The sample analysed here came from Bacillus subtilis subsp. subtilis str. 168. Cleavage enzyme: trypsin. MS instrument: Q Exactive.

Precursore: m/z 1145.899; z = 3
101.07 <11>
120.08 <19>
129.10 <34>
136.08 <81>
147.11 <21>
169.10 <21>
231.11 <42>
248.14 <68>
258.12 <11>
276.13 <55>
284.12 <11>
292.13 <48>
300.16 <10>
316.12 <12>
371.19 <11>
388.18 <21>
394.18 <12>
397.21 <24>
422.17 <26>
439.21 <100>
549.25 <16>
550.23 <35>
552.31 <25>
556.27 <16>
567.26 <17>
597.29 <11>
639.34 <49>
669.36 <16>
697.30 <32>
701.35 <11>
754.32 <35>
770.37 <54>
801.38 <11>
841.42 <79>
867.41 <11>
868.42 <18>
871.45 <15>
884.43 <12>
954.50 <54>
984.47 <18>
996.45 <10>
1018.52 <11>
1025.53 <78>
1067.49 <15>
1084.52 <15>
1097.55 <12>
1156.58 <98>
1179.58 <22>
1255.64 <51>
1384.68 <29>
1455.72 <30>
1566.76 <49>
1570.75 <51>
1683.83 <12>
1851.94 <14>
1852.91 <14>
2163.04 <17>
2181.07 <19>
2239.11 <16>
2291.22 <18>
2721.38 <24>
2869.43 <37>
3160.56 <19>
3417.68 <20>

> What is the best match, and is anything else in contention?
QFYQFGIEAIGSKDPAIDAEVMALAMSIYEK (prob. 0.99)

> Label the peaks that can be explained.
y10 = 1156.58 | immonium Y = 136.08 | y7 = 841.42 | y9 = 1025.53 | a2 = 248.14 | b2 = 276.13 | y6 = 770.37 | y8 = 954.50 | y11 = 1255.64 | y14 = 1570.75 | y5 = 639.34 | b14-18 = 1566.76 | YQ internal = 292.13 | y27 = 2869.43 | b6-17 = 754.32 | b4-17 = 550.23 | y1-18 = 129.10 | b5-17 = 697.30 | y13 = 1455.72 | y12 = 1384.68 | b3-17 = 422.17 | y4 = 552.31 | DPAI internal = 397.21 | b10-18 = 1179.58 | PA internal = 169.10 | y1 = 147.11 | GSKD internal = 388.18 | b29 = 3160.56 | immonium F = 120.08 | b20 = 2181.07 | b16-17^2 = 868.42 | b20-18 = 2163.04 | b4 = 567.26 | y21 = 2239.11 | b4-18 = 549.25 | b9-17 = 1067.49 | b9 = 1084.52 | y17 = 1851.94 | b7 = 884.43 | DAE internal = 316.12 | y15 = 1683.83 | b2-18 = 258.12 | a1 = 101.07 | PAIDAE internal = 597.29 | GIEA internal = 371.19 | b7-17 = 867.41 | DPA internal = 284.12 | GIE internal = 300.16 | b8-17 = 996.45

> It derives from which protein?
Histidine--tRNA ligase (hisS, O32039), residues 124 to 154.

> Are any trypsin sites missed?
Missed after K13; count 1.

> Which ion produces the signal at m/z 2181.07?
That's b20 at m/z 2181.07, in other words the first 20 residues (QFYQFGIEAIGSKDPAIDAE), charge 1+.

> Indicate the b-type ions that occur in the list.
b2, b4, b7, b9, b20 and b29.